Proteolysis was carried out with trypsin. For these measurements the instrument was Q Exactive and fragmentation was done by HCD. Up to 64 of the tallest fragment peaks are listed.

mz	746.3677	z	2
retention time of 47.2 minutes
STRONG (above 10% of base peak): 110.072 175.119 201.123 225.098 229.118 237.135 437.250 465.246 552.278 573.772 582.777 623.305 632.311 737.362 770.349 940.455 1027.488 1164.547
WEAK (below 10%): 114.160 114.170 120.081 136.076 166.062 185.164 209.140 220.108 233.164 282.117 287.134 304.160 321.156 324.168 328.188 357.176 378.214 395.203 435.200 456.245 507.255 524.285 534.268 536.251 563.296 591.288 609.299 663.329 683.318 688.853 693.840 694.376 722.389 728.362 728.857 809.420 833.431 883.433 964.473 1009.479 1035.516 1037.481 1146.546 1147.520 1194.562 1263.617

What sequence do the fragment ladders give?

The precursor, m/z 746.3677 with charge state 2+, has neutral mass 1490.721 Da.

y series, reading in from the C-terminus, initial value water plus a proton (19.018):
y1 175.119: +156.101 = R
y2 304.160: +129.041 = E
y3 435.200: +131.040 = M
y4 536.251: +101.051 = T
y5 683.318: +147.067 = F
y6 770.349: +87.031 = S
y7 883.433: +113.084 = L/I
y8 940.455: +57.022 = G
y9 1027.488: +87.033 = S
y10 1164.547: +137.059 = H
y11 1263.617: +99.070 = V
From the last y ion to the whole peptide (MH+): 228.11 = a gap, perhaps D + L/I, or E + V, or M + P

b-ion ladder, read starting at the N-terminus, from a single proton (1.007):
b2 229.118: +228.111 = a gap, perhaps D + L/I, or E + V, or M + P
b3 328.188: +99.070 = V
b4 465.246: +137.058 = H
b5 552.278: +87.032 = S
b6 609.299: +57.021 = G
b7 722.389: +113.090 = L/I
b8 809.420: +87.031 = S

Partial sequence: (228.111 Da)VHSGLSFTMER. Any L could be I.

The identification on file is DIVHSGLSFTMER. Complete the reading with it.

228.111: DI, 228.111 by calculation
Peptide mass: 1490.719 Da (calculated).

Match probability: 99%
Marked peaks:
- H immonium, 110.072
- F immonium, 120.081
- y1, 175.119
- a2, 201.123
- internal VH-CO, 209.140
- internal HS, 225.098
- b2, 229.118
- internal VH, 237.135
- internal HSG, 282.117
- y2-NH3, 287.134
- y2, 304.160
- internal VHS, 324.168
- b3, 328.188
- internal HSGL, 395.203
- y3, 435.200
- a4, 437.250
- b4, 465.246
- a5, 524.285
- b5-H2O, 534.268
- y4, 536.251
- b5, 552.278
- y10-H2O²⁺, 573.772
- y10²⁺, 582.777
- b6-H2O, 591.288
- b6, 609.299
- y11-H2O²⁺, 623.305
- y11²⁺, 632.311
- y5, 683.318
- y12²⁺, 688.853
- b7, 722.389
- prec-H2O²⁺, 737.362
- y6, 770.349
- b8, 809.420
- y7, 883.433
- y8, 940.455
- y9-H2O, 1009.479
- y9, 1027.488
- y10-H2O, 1146.546
- y10-NH3, 1147.520
- y10, 1164.547
- y11, 1263.617
Further peaks fit a co-eluting peptide: ADIGVAMGIAGSDVSK, charge 2, m/z 745.88; its peaks: b4 357.176, b5 456.245, y7 663.329, y9 833.431, y10 964.473, y11 1035.516